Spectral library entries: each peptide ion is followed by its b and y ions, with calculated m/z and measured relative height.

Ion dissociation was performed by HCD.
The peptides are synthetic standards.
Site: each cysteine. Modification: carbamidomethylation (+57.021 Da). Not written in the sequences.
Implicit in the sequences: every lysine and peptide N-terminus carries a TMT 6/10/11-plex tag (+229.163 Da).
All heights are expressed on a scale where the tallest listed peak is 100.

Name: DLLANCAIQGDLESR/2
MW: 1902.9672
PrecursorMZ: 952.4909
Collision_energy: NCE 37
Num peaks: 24
175.1190 40 y1
262.1510 58 y2
345.1971 100 b1
458.2812 70 b2
504.2776 82 y4
571.3653 74 b3
642.4024 36 b4
676.3260 16 y6
756.4453 24 b5
804.3846 16 y7
916.4760 25 b6
917.4687 22 y8
987.5131 36 b7
988.5058 32 y9
1100.5972 26 b8
1148.5365 23 y10
1228.6558 11 b9
1262.5793 32 y11
1333.6165 45 y12
1400.7041 19 b11
1446.7006 24 y13
1513.7882 6 b12
1559.7847 25 y14
1729.8628 7 b14

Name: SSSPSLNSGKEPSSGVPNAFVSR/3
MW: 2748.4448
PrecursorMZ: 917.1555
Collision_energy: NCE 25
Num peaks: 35
175.1190 8 y1
262.1510 4 y2
317.2022 8 b1
361.2194 3 y3
404.2343 5 b2
491.2663 16 b3
508.2878 3 y4
609.3173 2 y12 2+
675.3511 2 b5
702.3984 21 b10 2+
766.9197 100 b11 2+
788.4351 4 b6
790.4206 24 y7
815.4460 3 b12 2+
852.4675 6 y14 2+
858.9620 8 b13 2+
880.9783 7 y15 2+
889.4890 3 y8
902.4781 19 b7
924.4943 7 y16 2+
930.9888 7 b15 2+
946.5105 4 y9
980.5230 52 b16 2+
981.5157 21 y17 2+
989.5101 3 b8
1033.5425 3 y10
1038.0577 3 y18 2+
1120.5746 2 y11
1121.5895 7 b19 2+
1130.1002 16 y20 2+
1173.6162 5 y21 2+
1195.1237 4 b20 2+
1217.6273 41 y12
1244.6578 4 b21 2+
1288.1738 9 b22 2+

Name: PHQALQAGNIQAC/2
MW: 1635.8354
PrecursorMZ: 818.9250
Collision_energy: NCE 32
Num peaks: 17
179.0485 54 y1
250.0856 34 y2
378.1442 21 y3
452.7637 55 b6 2+
464.2819 28 b2
488.2823 40 b7 2+
516.7930 38 b8 2+
573.8145 100 b9 2+
592.3405 30 b3
630.3565 57 b10 2+
663.3776 43 b4
694.3858 7 b11 2+
776.4617 52 b5
904.5202 37 b6
975.5573 18 b7
1146.6217 28 b9
1259.7058 12 b10

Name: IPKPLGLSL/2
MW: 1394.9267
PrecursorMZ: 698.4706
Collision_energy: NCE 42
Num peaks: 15
132.1019 4 y1
219.1339 18 y2
343.2543 100 b1
389.2395 1 y4
440.3070 4 b2
447.8125 2 b4 2+
504.3545 12 b5 2+
532.8652 22 b6 2+
589.4073 7 b7 2+
599.3763 17 y6
632.9233 4 b8 2+
797.5649 2 b3
894.6177 1 b4
956.6342 4 y7
1053.6869 24 y8

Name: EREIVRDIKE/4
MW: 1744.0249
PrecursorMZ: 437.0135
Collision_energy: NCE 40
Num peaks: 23
148.0604 37 y1
258.1606 60 b2 2+
322.6819 30 b3 2+
338.2082 20 b6 3+
359.2128 27 b1
376.5505 70 b7 3+
379.2239 47 b4 2+
414.2452 7 b8 3+
428.7581 37 b5 2+
445.2689 17 y5 2+
462.9471 30 y9 3+
494.8031 70 y6 2+
505.3183 100 y2
506.8087 17 b6 2+
515.3139 13 b2
533.3312 7 b9 3+
551.3451 57 y7 2+
564.3221 33 b7 2+
615.8664 40 y8 2+
618.4024 27 y3
620.8642 50 b8 2+
644.3565 3 b3
733.4293 17 y4

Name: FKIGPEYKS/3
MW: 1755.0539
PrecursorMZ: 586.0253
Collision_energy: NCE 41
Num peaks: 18
367.7519 52 b2 2+
377.2386 31 b1
424.2939 20 b3 2+
452.8047 28 b4 2+
463.3078 27 y2
565.8524 45 b6 2+
626.3711 46 y3
647.3840 11 b7 2+
690.4186 33 y8 2+
734.4965 28 b2
755.4137 24 y4
847.5806 12 b3
852.4664 51 y5
904.6021 15 b4
909.4879 100 y6
1022.5720 29 y7
1130.6974 16 b6
1293.7607 8 b7

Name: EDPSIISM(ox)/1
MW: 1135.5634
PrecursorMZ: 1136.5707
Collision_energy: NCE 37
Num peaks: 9
166.0532 1 y1
253.0853 2 y2
359.2128 16 b1
474.2397 100 b2
571.2925 5 b3
658.3245 32 b4
771.4086 24 b5
884.4927 9 b6
971.5247 3 b7

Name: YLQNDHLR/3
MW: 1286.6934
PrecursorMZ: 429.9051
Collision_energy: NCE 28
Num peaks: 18
175.1190 25 y1
213.1346 47 y3 2+
270.6481 20 y4 2+
288.2030 43 y2
327.6695 18 y5 2+
391.6988 4 y6 2+
393.2336 80 b1
425.2619 79 y3
448.2408 7 y7 2+
500.7561 14 b6 2+
506.3176 100 b2
540.2889 38 y4
557.2982 5 b7 2+
634.3762 39 b3
654.3318 53 y5
782.3904 5 y6
863.4460 18 b5
895.4744 2 y7